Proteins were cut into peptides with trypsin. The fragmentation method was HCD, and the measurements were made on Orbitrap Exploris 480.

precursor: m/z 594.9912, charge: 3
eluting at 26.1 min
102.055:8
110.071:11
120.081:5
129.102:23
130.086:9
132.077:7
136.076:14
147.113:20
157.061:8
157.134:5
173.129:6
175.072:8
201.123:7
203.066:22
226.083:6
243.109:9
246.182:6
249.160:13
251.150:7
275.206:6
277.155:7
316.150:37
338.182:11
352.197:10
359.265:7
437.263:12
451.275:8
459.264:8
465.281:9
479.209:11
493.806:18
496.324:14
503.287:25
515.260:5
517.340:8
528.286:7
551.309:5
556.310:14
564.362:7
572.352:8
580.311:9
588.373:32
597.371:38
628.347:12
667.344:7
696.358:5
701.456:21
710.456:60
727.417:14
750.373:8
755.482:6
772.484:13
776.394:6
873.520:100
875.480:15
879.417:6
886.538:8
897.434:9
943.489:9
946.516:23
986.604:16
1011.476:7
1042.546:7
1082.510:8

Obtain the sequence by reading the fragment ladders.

The precursor sits at m/z 594.9912 with charge 3+, so the neutral mass is 1781.952 Da.

y ions: C-terminus first, starting mass water plus a proton (19.018):
y1 147.113: +128.095 = K
y2 275.206: +128.093 = K
y4 517.340: +242.134 = a gap consistent with E + L/I, or K + N
y5 588.373: +71.033 = A
y6 701.456: +113.083 = L/I
y7 772.484: +71.028 = A
y8 886.538: +114.054 = N
Subtracting the last y ion from MH+: 896.42 = residues left unassigned

b series (read from the N-terminus; start 1.007, a proton):
b2 201.123: +200.116 = a gap consistent with L/I + S, or T + V
b3 338.182: +137.059 = H
b4 451.275: +113.093 = L/I
b5 580.311: +129.036 = E
b6 667.344: +87.033 = S
b8 897.434: +230.090 = a gap consistent with E + T, or M + V
b9 1011.476: +114.042 = N
b10 1082.510: +71.034 = A

Sequence with mass gaps: [gap 200.116]HLES[gap 230.090]NALA[gap 242.134]KK. L stands for leucine or isoleucine, which have the same mass.

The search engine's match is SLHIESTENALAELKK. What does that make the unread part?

Gap 200.116 -> SL (200.116)
Gap 230.090 -> TE (230.090)
Gap 242.134 -> EL (242.127)
Its calculated mass is 1781.952 Da, and the precursor gives 1781.952.

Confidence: 0.99
Peak identities: 102.055 = imm(E); 110.071 = imm(H); 129.102 = y1-H2O+; 130.086 = y1-NH3+; 147.113 = y1+; 173.129 = a2+; 201.123 = b2+; 275.206 = y2+; 338.182 = b3+; 451.275 = b4+; 517.340 = y4+; 528.286 = y14+++; 580.311 = b5+; 588.373 = y5+; 667.344 = b6+; 701.456 = y6+; 750.373 = b7-H2O+; 772.484 = y7+; 879.417 = b8-H2O+; 886.538 = y8+; 897.434 = b8+; 1011.476 = b9+; 1082.510 = b10+